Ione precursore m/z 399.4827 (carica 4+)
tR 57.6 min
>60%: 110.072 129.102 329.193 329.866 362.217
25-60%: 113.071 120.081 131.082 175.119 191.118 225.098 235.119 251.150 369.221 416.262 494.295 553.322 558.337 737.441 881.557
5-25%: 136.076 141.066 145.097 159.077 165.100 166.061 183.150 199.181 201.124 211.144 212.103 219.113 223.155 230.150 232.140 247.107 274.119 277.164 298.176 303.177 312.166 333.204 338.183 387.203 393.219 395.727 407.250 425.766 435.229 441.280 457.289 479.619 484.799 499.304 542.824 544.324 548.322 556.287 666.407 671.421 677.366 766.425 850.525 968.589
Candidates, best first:
1. GTAFIHSPLITKPGR, confident
Mods: none
Intensity explained: 54%
Taxon: Nematostella vectensis
Precursor neutral mass: 1593.902 Da
Peaks accounted for: {"110.072": "imm H", "120.081": "imm F", "131.082": "a2", "141.066": "b2-18", "159.077": "b2", "165.100": "y3(2+)", "175.119": "y1", "183.150": "int. PL-28", "191.118": "int. AF-28", "211.144": "int. PL", "212.103": "b3-18", "219.113": "int. AF", "223.155": "int. IH-28", "225.098": "int. HS", "230.150": "int. TK", "232.140": "y2", "251.150": "int. IH", "298.176": "int. SPL", "312.166": "y3-17", "329.193": "y3", "338.183": "int. IHS", "369.221": "y10(3+)", "441.280": "y8(2+)", "457.289": "y4", "479.619": "y13(3+)", "484.799": "y9(2+)", "544.324": "y10-18(2+)", "558.337": "y5", "671.421": "y6", "881.557": "y8", "968.589": "y9"}

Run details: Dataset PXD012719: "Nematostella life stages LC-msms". Source organism: Nematostella vectensis. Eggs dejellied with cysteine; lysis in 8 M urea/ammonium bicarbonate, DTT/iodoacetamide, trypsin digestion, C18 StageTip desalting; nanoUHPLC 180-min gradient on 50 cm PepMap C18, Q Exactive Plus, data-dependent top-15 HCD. Proteins were proteolysed with trypsin. How were the ions fragmented? By HCD.